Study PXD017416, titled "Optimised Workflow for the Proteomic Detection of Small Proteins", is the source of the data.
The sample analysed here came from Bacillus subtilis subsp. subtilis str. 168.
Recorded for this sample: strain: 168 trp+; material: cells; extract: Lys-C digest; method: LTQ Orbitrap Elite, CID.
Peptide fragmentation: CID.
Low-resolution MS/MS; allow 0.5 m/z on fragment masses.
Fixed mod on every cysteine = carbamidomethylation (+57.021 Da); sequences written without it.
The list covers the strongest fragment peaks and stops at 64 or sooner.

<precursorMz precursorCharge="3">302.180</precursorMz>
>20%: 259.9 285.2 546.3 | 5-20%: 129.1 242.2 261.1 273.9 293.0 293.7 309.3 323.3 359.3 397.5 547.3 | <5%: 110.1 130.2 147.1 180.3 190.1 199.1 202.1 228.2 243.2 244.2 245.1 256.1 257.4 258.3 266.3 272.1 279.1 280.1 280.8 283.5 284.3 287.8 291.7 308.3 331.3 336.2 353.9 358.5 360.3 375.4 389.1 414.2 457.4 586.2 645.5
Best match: MQVTKGIK
Probability correct: 0.65
Precursor neutral mass: 903.518 Da
Peak identities:
129.1,y1-H2O
147.1,y1
259.9,b2 or y2
273.9,y5^2
359.3,b3
360.3,b3 iso1
546.3,y5
547.3,y5 iso1